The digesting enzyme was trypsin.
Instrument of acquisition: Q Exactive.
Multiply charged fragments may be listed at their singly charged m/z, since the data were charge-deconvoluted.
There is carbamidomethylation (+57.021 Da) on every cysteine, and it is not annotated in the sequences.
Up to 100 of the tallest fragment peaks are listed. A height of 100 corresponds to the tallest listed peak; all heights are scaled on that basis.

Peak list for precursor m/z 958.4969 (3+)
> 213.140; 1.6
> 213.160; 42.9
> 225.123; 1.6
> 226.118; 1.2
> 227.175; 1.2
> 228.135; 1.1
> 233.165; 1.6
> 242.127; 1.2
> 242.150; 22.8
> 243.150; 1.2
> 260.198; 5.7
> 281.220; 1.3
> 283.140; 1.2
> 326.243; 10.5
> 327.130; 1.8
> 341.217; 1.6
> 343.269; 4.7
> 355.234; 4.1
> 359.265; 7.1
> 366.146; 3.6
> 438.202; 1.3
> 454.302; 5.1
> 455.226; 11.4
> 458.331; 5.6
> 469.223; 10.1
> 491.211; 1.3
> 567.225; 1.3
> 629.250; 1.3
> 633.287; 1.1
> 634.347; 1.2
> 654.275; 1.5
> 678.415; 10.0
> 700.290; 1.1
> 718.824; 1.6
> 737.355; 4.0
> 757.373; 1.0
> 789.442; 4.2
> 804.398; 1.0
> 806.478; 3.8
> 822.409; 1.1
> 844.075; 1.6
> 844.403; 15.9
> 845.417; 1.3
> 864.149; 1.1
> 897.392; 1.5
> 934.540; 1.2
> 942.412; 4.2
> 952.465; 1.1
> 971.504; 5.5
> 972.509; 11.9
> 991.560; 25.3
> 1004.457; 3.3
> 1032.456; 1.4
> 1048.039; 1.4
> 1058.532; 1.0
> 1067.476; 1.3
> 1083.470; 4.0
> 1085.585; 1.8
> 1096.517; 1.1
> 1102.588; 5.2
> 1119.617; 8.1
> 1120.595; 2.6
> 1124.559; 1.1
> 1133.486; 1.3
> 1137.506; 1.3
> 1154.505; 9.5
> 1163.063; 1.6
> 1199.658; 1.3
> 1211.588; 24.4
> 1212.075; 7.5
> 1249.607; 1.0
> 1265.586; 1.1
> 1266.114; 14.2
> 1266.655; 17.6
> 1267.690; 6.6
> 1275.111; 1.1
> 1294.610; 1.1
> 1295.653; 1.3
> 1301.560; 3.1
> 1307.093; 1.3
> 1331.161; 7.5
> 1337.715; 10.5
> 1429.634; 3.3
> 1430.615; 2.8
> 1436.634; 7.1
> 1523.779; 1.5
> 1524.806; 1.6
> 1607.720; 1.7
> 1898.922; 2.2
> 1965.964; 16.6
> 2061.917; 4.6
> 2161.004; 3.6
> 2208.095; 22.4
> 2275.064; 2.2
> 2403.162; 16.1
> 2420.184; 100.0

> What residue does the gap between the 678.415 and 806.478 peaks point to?
Spacing 128.063 -> glutamine (Q), residue mass 128.059.

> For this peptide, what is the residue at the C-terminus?
K (lysine).

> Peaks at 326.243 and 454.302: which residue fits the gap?
Spacing 128.059 -> glutamine (Q), residue mass 128.059.

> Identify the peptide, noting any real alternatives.
#1 VIIQPDNKPGQCWAFQGQQGYVVIK (confident)

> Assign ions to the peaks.
260.198 y2, 359.265 y3, 458.331 y4, 678.415 y6, 806.478 y7, 934.540 y8, 991.560 y9, 1119.617 y10, 1337.715 y12, 1523.779 y13, 1965.964 y17, 2208.095 y19, 2420.184 y21, 1331.161 y23^2+, 213.160 b2, 326.243 b3, 454.302 b4, 804.398 b14^2+, 789.442 y7-17, 1102.588 y10-17, 2403.162 y21-17, 1266.114 y22-17^2+, 1249.607 b22-17^2+, 226.118 int(QP), 227.175 int(II), 242.150 int(IQ), 283.140 int(PGQ), 327.130 int(PDN), 355.234 int(IIQ), 455.226 int(PDNK), 629.250 int(PGQCW), 700.290 int(PGQCWA)

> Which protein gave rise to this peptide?
SUN domain-containing protein (NEMVEDRAFT_v1g108621, A7S8D4), residues 67 to 91.

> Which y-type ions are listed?
y2, y3, y4, y6, y7, y8, y9, y10, y12, y13, y17, y19, y21 and y23.